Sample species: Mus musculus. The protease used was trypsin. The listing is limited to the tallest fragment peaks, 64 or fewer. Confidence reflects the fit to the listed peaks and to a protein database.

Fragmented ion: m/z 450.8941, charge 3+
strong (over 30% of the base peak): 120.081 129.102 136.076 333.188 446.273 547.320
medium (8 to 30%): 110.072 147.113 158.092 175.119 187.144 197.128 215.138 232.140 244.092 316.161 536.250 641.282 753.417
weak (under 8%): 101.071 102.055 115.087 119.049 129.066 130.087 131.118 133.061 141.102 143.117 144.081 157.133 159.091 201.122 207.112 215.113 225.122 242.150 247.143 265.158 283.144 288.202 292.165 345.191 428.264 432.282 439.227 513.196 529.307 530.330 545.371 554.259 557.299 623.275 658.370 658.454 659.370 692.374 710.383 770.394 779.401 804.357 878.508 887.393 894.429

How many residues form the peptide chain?
Its length is 11 residues.

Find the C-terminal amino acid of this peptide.
Arginine (R).

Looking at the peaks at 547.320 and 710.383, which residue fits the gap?
It works out to 163.063, which fits tyrosine (Y) (residue mass 163.063).

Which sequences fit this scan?
1. KYFN[Deamidated]SYTLTGR (secure, 98%)

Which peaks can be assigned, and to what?
136.076: imm. Y
333.188: y(3)
120.081: imm. F
446.273: y(4)
547.320: y(5)
175.119: y(1)
187.144: internal TL-CO
215.138: internal TL
232.140: y(2)
197.128: internal TL-H2O
158.092: y(1)-NH3
536.250: b(4)-H2O
316.161: y(3)-NH3
554.259: b(4)
529.307: y(5)-H2O
804.357: b(6)
215.113: y(2)-NH3
894.429: y(8)-H2O
692.374: y(6)-H2O
710.383: y(6)
887.393: b(7)-H2O
428.264: y(4)-H2O
779.401: y(7)-H2O
265.158: y(5)-H2O++
513.196: internal YFN[Deamidated]S
292.165: b(2)

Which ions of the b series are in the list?
b2, b4 and b6.